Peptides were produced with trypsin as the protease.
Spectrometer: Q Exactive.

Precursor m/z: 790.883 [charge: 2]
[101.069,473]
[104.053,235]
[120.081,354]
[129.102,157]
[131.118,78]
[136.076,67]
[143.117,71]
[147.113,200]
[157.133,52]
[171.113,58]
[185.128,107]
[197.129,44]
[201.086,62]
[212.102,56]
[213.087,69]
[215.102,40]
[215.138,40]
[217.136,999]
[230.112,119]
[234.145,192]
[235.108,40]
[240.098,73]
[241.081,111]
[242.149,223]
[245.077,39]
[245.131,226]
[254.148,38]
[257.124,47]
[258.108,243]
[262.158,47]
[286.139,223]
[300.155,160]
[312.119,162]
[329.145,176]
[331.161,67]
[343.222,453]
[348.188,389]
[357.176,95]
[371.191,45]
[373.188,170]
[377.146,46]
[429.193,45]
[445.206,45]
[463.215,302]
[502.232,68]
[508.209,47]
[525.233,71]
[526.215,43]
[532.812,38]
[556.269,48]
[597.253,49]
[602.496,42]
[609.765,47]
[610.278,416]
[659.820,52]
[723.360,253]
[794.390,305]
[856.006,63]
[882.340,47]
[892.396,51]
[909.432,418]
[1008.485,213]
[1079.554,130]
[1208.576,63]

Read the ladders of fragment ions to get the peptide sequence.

From precursor m/z 790.883 and charge 2+, the neutral mass comes to 1579.751 Da.

The y series is read from the C-terminus and starts from water plus a proton (19.018):
y1 147.113: +128.095 = K
y2 234.145: +87.032 = S
y3 348.188: +114.043 = N
y4 463.215: +115.027 = D
y5 610.278: +147.063 = F
y6 723.360: +113.082 = L/I
y7 794.390: +71.030 = A
y8 909.432: +115.042 = D
y9 1008.485: +99.053 = V
y11 1208.576: +200.091 = a gap that fits A + E (order open)
Last y -> MH+ (whole peptide): 372.18 = a gap of unknown composition

Here is the b series, read from the N-terminus and starting from a proton (1.007):
b2 245.131: +244.124 = a gap that fits F + P, or L/I + M (order open)
b3 373.188: +128.057 = Q
b4 502.232: +129.044 = E

The complement of y 1008.485 lies 71.05 from b 502.232: A

Sequence with mass gaps: {244.124}QEAVDALFDNSK. L = Leu or Ile.

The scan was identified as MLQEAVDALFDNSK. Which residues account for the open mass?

- ML: calculated 244.125, observed 244.124
Its calculated mass is 1579.755 Da, and the precursor gives 1579.751.

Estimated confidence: 99%
Peak identities:
immonium Q: 101.069
immonium M: 104.053
immonium F: 120.081
y1-18: 129.102
int. AV-28: 143.117
y1: 147.113
int. AL-28: 157.133
int. AV: 171.113
int. AL: 185.128
int. EA: 201.086
int. VD: 215.102
a2: 217.136
int. QE-28: 230.112
y2: 234.145
int. QE-18: 240.098
int. LQ: 242.149
b2: 245.131
int. QE: 258.108
int. AVD: 286.139
int. EAV: 300.155
int. QEA: 329.145
y3-17: 331.161
y3: 348.188
int. AVDA: 357.176
int. LQE: 371.191
b3: 373.188
int. FDN: 377.146
y4-18: 445.206
y4: 463.215
b4: 502.232
y5: 610.278
y12-18(2+): 659.820
y6: 723.360
y7: 794.390
y8-17: 892.396
y8: 909.432
y9: 1008.485
y10: 1079.554
y11: 1208.576